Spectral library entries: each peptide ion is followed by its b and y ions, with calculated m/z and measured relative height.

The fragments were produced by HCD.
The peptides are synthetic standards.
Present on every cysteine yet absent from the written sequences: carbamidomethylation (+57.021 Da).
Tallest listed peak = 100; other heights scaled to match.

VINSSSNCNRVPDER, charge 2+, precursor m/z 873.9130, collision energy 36
1443.665 21.0 b13
1132.516 3.0 b10
767.837 1.0 y13++
615.310 4.0 y5
516.241 16.0 y4
419.188 1.0 y3
327.203 2.0 b3
304.162 100.0 y2
213.160 6.0 b2
175.119 25.0 y1

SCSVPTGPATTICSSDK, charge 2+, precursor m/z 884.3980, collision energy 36
1334.626 92.3 y13
1237.573 28.9 y12
1136.525 59.6 y11
1079.504 30.8 y10
982.451 9.6 y9
911.414 34.6 y8
810.366 38.5 y7
709.319 28.9 y6
667.816 9.6 y13++
596.234 67.3 y5
540.255 13.5 y10++
436.204 17.3 y4
349.172 15.4 y3
335.102 75.0 b3
262.140 5.8 y2
248.070 100.0 b2
147.113 5.8 y1

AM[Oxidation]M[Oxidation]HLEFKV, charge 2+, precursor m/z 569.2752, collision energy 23
1020.464 8.1 b8
919.471 24.3 y7
892.369 100.0 b7
772.435 8.1 y6
745.301 75.7 b6
635.376 13.5 y5
616.258 21.6 b5
533.757 8.1 y8++
522.292 18.9 y4
510.736 94.6 b8++
503.174 8.1 b4
460.239 5.4 y7++
446.688 5.4 b7++
393.250 48.7 y3
366.115 5.4 b3
246.181 32.4 y2
219.080 13.5 b2
118.086 8.1 y1

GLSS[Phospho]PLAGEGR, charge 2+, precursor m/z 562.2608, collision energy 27
953.409 35.0 y9
892.381 15.0 b9
866.377 14.0 y8
699.378 100.0 y7
602.326 21.0 y6
489.242 63.0 y5
477.208 40.0 y9++
418.204 74.0 y4
350.193 23.0 y7++
258.145 33.0 b3
232.140 23.0 y2
175.119 16.0 y1
171.113 53.0 b2

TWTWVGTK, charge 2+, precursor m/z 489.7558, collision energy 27
877.457 5.0 y7
691.377 100.0 y6
590.330 13.0 y5
439.232 3.0 y7++
404.250 9.0 y4
389.182 2.0 b3
305.182 10.0 y3
288.134 33.0 b2
248.160 2.0 y2
147.113 2.0 y1

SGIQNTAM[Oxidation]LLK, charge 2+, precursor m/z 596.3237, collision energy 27
1047.587 2.0 y9
1045.535 6.0 b10
934.503 71.0 y8
932.451 5.0 b9
819.367 3.0 b8
806.444 100.0 y7
692.401 40.0 y6
672.331 2.0 b7
601.294 5.0 b6
591.353 42.0 y5
552.808 2.0 y10++
524.297 23.0 y9++
520.316 19.0 y4
500.246 8.0 b5
467.755 50.0 y8++
386.203 24.0 b4
373.281 21.0 y3
346.704 2.0 y6++
260.197 25.0 y2
258.145 64.0 b3
147.113 49.0 y1
145.061 7.0 b2

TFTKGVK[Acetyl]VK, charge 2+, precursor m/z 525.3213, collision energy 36
948.588 2.0 y8
903.530 2.0 b8
804.461 8.0 b7
801.519 74.0 y7
700.472 43.0 y6
634.356 6.0 b6
572.377 100.0 y5
535.287 3.0 b5
515.355 10.0 y4
474.797 16.0 y8++
416.287 29.0 y3
402.734 2.0 b7++
401.263 22.0 y7++
350.739 12.0 y6++
350.171 7.0 b3
249.123 44.0 b2
246.181 13.0 y2
147.113 25.0 y1

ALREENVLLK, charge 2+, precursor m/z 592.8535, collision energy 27
1038.594 66.0 b9
925.510 100.0 b8
844.477 4.0 y7
812.426 67.0 b7
715.435 4.0 y6
713.358 17.0 b6
599.315 8.0 b5
586.392 3.0 y5
557.335 2.0 y9++
519.801 3.0 b9++
500.793 2.0 y8++
472.349 2.0 y4
470.272 3.0 b4
463.259 14.0 b8++
406.717 24.0 b7++
373.281 12.0 y3
357.182 5.0 b6++
341.230 4.0 b3
260.197 51.0 y2
185.128 2.0 b2
147.113 49.0 y1

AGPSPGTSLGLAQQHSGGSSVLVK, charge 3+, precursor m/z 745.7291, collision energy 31
1467.791 6.0 y15
1297.686 10.0 y13
1226.649 5.0 y12
1098.590 6.0 y11
1005.534 18.0 y21++
970.532 16.0 y10
962.018 100.0 y20++
913.492 33.0 y19++
884.981 8.0 y18++
834.457 26.0 y17++
833.473 21.0 y9
790.941 12.0 y16++
773.884 12.0 b17++
746.441 12.0 y8
734.399 33.0 y15++
705.889 5.0 y14++
649.347 9.0 y13++
485.769 5.0 y10++
359.265 7.0 y3
313.151 13.0 b4
246.181 9.0 y2
226.119 7.0 b3
147.113 15.0 y1

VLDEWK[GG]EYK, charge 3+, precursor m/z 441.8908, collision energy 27
1111.505 37.0 y7
996.479 37.0 y6
867.436 100.0 y5
681.357 90.0 y4
643.309 6.0 b5
612.798 56.0 y8++
556.256 48.0 y7++
498.743 8.0 y6++
457.229 7.0 b4
439.219 52.0 y3
434.222 40.0 y5++
328.187 16.0 b3
310.176 80.0 y2
213.160 50.0 b2
147.113 52.0 y1

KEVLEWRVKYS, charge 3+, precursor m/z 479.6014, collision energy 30
1080.584 16.7 y8
1040.589 15.4 b8
967.500 19.2 y7
838.457 18.0 y6
666.377 16.7 b10++
654.851 100.0 y10++
652.378 12.8 y5
599.340 20.5 b5
590.330 66.7 y9++
584.846 47.5 b9++
540.795 39.8 y8++
520.798 11.5 b8++
496.277 5.1 y4
484.253 7.7 y7++
470.297 5.1 b4
419.732 89.8 y6++
397.208 9.0 y3
357.213 7.7 b3
269.113 41.0 y2
258.145 9.0 b2
106.050 51.3 y1

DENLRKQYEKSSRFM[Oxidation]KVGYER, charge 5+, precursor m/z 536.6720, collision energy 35
898.445 2.0 y7
817.916 2.0 b13++
816.912 4.0 y13++
756.400 6.0 b6
752.390 12.0 y12++
751.410 3.0 y6
688.343 17.0 y11++
686.346 7.0 b16+++
684.683 2.0 y16+++
652.833 2.0 b10++
644.827 10.0 y10++
623.315 15.0 y5
601.311 6.0 y9++
599.298 11.0 y14+++
588.786 2.0 b9++
544.944 2.0 y13+++
524.246 100.0 y4
523.260 3.0 y8++
501.929 6.0 y12+++
467.225 13.0 y3
459.231 2.0 y11+++
449.726 2.0 y7++
442.733 8.0 b7++
378.704 2.0 b6++
359.120 6.0 b3
312.161 4.0 y5++
304.162 13.0 y2
245.077 28.0 b2
234.116 1.0 y3++
175.119 42.0 y1

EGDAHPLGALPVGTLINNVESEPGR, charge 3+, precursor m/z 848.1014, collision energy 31
1581.823 2.0 y15
1541.832 3.0 b16
1484.770 2.0 y14
1428.748 7.0 b15
1385.702 13.0 y13
1328.680 3.0 y12
1315.664 9.0 b14
1227.633 10.0 y11
1214.616 7.0 b13
1157.595 14.0 b12
1114.549 55.0 y10
1058.526 2.0 b11
1001.465 87.0 y9
961.474 100.0 b10
934.997 2.0 b19++
887.422 29.0 y8
885.463 2.0 b18++
848.390 31.0 b9
828.441 1.0 b17++
791.415 5.0 y15++
777.353 4.0 b8
773.379 24.0 y7
771.420 3.0 b16++
720.331 7.0 b7
714.878 5.0 b15++
693.355 1.0 y13++
674.310 58.0 y6
658.336 16.0 b14++
607.812 9.0 b13++
607.247 2.0 b6
579.301 8.0 b12++
545.268 34.0 y5
529.767 21.0 b11++
510.194 27.0 b5
481.241 7.0 b10++
458.236 11.0 y4
329.193 76.0 y3
232.140 2.0 y2
175.119 8.0 y1